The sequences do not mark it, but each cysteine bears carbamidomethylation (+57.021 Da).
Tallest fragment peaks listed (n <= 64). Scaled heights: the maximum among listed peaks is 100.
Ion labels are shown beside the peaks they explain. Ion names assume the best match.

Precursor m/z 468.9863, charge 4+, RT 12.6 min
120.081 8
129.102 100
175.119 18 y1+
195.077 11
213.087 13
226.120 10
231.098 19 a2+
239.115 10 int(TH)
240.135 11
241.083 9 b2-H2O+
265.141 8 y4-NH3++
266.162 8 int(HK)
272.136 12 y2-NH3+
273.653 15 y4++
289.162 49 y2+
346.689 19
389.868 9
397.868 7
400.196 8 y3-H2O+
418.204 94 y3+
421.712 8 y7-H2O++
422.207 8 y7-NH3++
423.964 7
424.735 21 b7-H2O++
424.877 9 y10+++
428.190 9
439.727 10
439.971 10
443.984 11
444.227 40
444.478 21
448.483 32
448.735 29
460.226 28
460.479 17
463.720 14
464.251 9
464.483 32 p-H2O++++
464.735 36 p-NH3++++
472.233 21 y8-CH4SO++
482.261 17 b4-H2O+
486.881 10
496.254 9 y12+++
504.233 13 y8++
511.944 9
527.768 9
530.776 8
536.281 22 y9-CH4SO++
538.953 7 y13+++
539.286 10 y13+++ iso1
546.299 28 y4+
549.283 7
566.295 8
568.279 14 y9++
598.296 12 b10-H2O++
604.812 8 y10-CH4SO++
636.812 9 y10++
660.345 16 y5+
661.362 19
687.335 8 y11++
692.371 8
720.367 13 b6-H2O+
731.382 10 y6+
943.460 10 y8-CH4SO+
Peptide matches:
#1 EEKLTHKM[Oxidation]EANKENR: 99%
Modifications: oxidation on M8 | Elemental formula: C76H129N25O28S | Monoisotopic mass: 1871.9160 Da | Bonds covered: 12 of 14 | Source protein: Stathmin (STMN1, P16949) | Residues: 98-112 | Protein's organism: Homo sapiens | Residues whose order the peaks leave open: M8-E9

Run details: The material is from Homo sapiens. Which fragmentation method? HCD.